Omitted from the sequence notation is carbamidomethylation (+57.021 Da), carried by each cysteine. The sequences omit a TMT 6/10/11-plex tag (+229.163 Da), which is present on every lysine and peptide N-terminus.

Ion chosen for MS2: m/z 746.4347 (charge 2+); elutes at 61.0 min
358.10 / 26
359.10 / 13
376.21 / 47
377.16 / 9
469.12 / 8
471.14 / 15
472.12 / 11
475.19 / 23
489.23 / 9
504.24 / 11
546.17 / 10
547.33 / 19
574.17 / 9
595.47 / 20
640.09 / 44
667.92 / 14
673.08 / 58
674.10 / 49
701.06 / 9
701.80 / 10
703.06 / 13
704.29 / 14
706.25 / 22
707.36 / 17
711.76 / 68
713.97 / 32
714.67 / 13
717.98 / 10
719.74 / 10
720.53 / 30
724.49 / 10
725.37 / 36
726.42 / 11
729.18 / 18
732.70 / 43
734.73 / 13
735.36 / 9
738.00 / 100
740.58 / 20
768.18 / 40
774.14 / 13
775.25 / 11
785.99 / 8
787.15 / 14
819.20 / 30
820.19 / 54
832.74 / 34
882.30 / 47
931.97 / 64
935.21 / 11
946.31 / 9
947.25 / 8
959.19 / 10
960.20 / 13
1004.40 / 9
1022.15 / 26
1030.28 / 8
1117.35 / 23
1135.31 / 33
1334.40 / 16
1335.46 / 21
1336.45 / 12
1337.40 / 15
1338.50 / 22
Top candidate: QLSDLCGLK
Match confidence: very high
Molecular formula: C59[13C]8H116N14[15N]2O19S | Theoretical neutral mass: 1490.8532 Da | Precursor mass error: +1.1 ppm | Source protein: Ubiquitin carboxyl-terminal hydrolase 32 (Usp32, F8VPZ3) | Residues: 952-960 | Protein's organism: Mus musculus | Order taken from the database: S3-D4
Ion assignments:
358.10  b1
376.21  y1
377.16  y1 M+1
471.14  b2
489.23  y2
546.17  y3
673.08  b4
706.25  y4
819.20  y5
946.31  b6
1004.40  y7-NH3

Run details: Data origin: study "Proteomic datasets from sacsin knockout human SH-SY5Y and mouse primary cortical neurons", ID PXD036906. The sample comes from Mus musculus. Proteolytic enzyme: trypsin. Fragment ions were generated by CID. MS2 resolution: low (0.5 m/z tolerance).